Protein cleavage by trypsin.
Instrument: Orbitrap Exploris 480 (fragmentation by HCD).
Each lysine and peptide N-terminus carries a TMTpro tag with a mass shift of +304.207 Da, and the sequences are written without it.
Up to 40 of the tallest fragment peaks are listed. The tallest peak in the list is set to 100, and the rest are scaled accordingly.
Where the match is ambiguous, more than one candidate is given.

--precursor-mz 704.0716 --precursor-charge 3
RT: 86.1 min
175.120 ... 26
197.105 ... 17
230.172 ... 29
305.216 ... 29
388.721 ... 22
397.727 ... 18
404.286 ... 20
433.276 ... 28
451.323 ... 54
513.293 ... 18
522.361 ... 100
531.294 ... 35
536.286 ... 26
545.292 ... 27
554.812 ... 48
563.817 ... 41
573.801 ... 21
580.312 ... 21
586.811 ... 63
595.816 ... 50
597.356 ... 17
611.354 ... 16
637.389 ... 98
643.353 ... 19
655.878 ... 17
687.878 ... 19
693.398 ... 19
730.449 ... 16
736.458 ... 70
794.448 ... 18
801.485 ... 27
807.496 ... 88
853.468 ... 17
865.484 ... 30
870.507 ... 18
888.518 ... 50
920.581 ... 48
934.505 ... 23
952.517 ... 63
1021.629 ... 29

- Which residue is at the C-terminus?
  Lysine, written K.

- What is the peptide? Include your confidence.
  QM[Oxidation]LTASHTLAVDAK (near certain)

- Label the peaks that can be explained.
  y1 451.323 | y2 522.361 | y3 637.389 | y4 736.458 | y5 807.496 | y6 920.581 | y7 1021.629 | b1 433.276 | b2 580.312 | b3 693.398 | b4 794.448 | b5 865.484 | b6 952.517 | b7^2 545.292 | b8^2 595.816 | b10^2 687.878 | b4-CH4SO 730.449 | b5-CH4SO 801.485 | b6-CH4SO 888.518 | b6-H2O 934.505 | b7-H2O^2 536.286 | b8-H2O^2 586.811 | b9-H2O^2 643.353 | intact tag 305.216